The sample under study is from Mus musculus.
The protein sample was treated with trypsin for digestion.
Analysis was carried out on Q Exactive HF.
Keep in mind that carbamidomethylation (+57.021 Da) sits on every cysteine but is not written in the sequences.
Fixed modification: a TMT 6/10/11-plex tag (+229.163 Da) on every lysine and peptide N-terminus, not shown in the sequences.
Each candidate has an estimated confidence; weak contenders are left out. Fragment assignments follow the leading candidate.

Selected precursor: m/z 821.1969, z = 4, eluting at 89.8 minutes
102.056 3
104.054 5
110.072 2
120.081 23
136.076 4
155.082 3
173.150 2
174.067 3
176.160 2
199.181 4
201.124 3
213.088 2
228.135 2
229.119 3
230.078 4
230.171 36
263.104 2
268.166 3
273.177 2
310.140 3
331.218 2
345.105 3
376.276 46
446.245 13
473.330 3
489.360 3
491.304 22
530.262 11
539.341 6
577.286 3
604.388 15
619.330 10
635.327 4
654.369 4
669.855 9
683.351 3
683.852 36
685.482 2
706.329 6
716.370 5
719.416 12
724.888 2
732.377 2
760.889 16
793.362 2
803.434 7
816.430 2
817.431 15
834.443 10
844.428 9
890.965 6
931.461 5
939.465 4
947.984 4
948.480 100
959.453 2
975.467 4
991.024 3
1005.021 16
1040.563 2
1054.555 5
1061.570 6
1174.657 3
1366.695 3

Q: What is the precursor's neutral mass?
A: Subtract 1.00728 from the m/z and multiply the result by 4: 3280.758 Da.

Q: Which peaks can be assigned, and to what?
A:
376.276 y1 +K
491.304 y2 +D
604.388 y3 +L
719.416 y4 +D
834.443 y5 +D
948.480 y6 +N
1061.570 y7 +I
1174.657 y8 +I
331.218 b1 +T
446.245 b2 +D
577.286 b3 +M
706.329 b4 +E
793.362 b5 +S
619.330 b7^2 +SK
1366.695 b8 +E
683.852 b8^2
732.377 b9^2 +P
760.889 b10^2 +G
817.431 b11^2 +L
890.965 b12^2 +F
1005.021 b14^2 +DL
1054.555 b15^2 +V
816.430 y5-18
931.461 y6-17
939.465 b13-18^2
155.082 int PG
201.124 int DL-28
228.135 int IN
229.119 int DL
230.078 int ND
263.104 int FD
268.166 int PGL
345.105 int NDD
530.262 int PGLFD
102.056 immonium E
104.054 immonium M
120.081 immonium F
230.171 intact tag

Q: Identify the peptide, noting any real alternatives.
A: TDMESSKEPGLFDLVIINDDLDK (99%)

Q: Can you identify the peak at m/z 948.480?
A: m/z 948.480 is identified as y6, representing the last 6 residues (NDDLDK), charge 1+.

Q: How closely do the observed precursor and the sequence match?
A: The computed m/z is 821.1912; the error is therefore +6.9 ppm.